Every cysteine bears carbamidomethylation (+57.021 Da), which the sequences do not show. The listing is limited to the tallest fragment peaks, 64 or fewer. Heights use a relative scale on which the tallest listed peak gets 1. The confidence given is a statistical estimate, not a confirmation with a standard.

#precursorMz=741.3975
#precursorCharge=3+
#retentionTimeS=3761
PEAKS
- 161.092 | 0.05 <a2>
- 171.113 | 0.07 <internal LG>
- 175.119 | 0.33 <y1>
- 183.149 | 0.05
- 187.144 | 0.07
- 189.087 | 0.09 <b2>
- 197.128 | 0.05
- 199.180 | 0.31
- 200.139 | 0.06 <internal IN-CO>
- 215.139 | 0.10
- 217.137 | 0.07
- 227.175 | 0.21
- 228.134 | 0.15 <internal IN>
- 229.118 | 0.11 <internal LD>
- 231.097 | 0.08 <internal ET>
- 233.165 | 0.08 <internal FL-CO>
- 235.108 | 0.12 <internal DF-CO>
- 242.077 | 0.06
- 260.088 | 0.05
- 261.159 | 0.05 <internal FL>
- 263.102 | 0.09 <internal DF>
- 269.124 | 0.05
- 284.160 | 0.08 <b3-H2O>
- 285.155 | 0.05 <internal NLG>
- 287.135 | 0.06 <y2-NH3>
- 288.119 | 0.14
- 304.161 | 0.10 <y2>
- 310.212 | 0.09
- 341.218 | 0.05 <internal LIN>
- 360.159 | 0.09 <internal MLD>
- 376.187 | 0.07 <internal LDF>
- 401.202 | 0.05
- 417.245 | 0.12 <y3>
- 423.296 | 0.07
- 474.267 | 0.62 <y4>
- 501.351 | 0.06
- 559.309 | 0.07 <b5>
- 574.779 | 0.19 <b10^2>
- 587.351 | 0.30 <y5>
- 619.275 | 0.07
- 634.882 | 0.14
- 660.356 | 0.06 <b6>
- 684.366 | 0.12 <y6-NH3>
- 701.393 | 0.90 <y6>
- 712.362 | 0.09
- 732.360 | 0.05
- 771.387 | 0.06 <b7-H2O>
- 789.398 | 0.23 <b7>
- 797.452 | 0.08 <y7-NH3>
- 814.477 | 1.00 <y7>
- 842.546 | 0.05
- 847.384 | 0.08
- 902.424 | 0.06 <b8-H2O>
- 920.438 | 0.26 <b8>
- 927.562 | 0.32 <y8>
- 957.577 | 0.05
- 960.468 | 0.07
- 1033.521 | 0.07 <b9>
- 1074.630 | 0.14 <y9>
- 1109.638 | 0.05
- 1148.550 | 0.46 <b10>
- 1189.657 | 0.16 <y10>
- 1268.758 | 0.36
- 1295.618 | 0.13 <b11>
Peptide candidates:
1. TSIKETEMLDFLINLGLER	0.99
Taxon: Aliivibrio salmonicida | Residues whose order the peaks leave open: T1-S2, I3-E5
Probable co-eluting peptide: LIITITEGIPTLDLLDVKVR, 3+, precursor 741.45. Ions: 227.175 -> b2; 501.351 -> y4; 842.546 -> y7; 957.577 -> y8; 1268.758 -> y11

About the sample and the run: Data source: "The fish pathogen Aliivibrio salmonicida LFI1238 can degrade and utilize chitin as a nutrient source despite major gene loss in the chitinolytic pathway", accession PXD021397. The sample analysed here came from Aliivibrio salmonicida LFI1238. The study tests whether the fish pathogen Aliivibrio salmonicida LFI1238 can degrade and use chitin despite gene decay in its chitinolytic pathway. Proteomics was done on cultures grown on beta-chitin as the sole carbon source, split into supernatant, cell pellet and substrate-bound fractions, to detect the chitinase and lytic polysaccharide monooxygenases. The peptides come from proteins digested with trypsin. Instrument: Q Exactive, HCD.